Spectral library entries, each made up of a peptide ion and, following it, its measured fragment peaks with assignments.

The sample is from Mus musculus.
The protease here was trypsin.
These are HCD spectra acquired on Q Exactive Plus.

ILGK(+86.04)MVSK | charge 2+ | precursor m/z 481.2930
848.495  49 <y7>
735.410  100 <y6>
717.397  5 <y6-H2O>
701.353  4
698.367  4
678.388  8 <y5>
645.359  8
615.353  5
516.285  9 <internal LGK(+86.04)M>
502.270  7 <internal GK(+86.04)MV>
464.255  25 <y4>
423.201  4
403.202  44 <internal GK(+86.04)M>
385.246  26 <internal LGK(+86.04)>
333.215  25 <y3>
316.188  4 <y3-NH3>
288.204  13
272.161  61 <internal GK(+86.04)>
244.166  15 <internal GK(+86.04)-CO>
234.146  28 <y2>
231.117  4 <internal MV>
227.176  13 <b2>
226.155  5
216.134  4 <y2-H2O>
199.181  80 <a2>
187.145  13
177.103  6
175.119  12
170.118  53
170.061  10
159.092  21
152.108  15
147.113  15 <y1>
136.076  4
132.081  6
130.087  7 <y1-NH3>
130.065  7
129.103  22 <y1-H2O>
120.081  12
110.072  15
Probability correct: 0.90

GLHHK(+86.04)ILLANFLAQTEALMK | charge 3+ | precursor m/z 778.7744
1183.703  28 <b10>
1069.652  31 <b9>
1004.552  42 <y9>
998.616  33 <b8>
891.463  100 <y8>
885.534  92 <b7>
820.425  24 <y7>
803.406  19 <y7-NH3>
772.449  82 <b6>
744.466  12
715.415  11
692.365  44 <y6>
665.887  35 <b11 2+>
659.365  49 <b5>
614.319  19
592.353  36 <b10 2+>
591.318  15 <y5>
535.331  59 <b9 2+>
501.231  12
499.812  62 <b8 2+>
478.789  13
462.275  33 <y4>
445.231  12 <b4>
443.270  85 <b7 2+>
429.274  18
417.239  13 <a4>
413.167  15
391.239  21 <y3>
386.728  48 <b6 2+>
372.731  62
302.135  23 <internal TEA>
299.173  14 <internal LAN>
278.154  27 <y2>
234.124  16
185.129  14 <internal LA>
170.118  14
147.113  19 <y1>
129.103  11 <y1-H2O>
120.081  61 <immonium F>
110.072  12 <immonium H>
Probability correct: 0.90

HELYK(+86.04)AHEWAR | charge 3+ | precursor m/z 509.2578
1146.571  7 <y8>
984.500  5
983.511  13 <y7>
904.497  5
832.465  6
828.432  5 <b6>
775.442  5
769.378  31 <y6>
719.372  10
698.338  27 <y5>
673.304  5
630.338  4 <y9 2+>
574.298  4
573.788  10 <y8 2+>
561.281  27 <y4>
560.286  7
547.325  6
543.262  8 <b4>
492.260  7 <y7 2+>
432.237  16 <y3>
380.192  6 <b3>
362.181  8 <b3-H2O>
349.674  12 <y5 2+>
303.179  4
267.109  23 <b2>
249.099  7 <b2-H2O>
246.157  4 <y2>
243.134  5 <internal EL>
239.115  16 <a2>
221.105  4
215.140  13 <internal EL-CO>
187.145  11
185.129  4
175.120  20 <y1>
170.118  41
157.134  4
152.107  13
136.076  18 <immonium Y>
120.081  7
110.072  100 <immonium H>
Probability correct: 0.90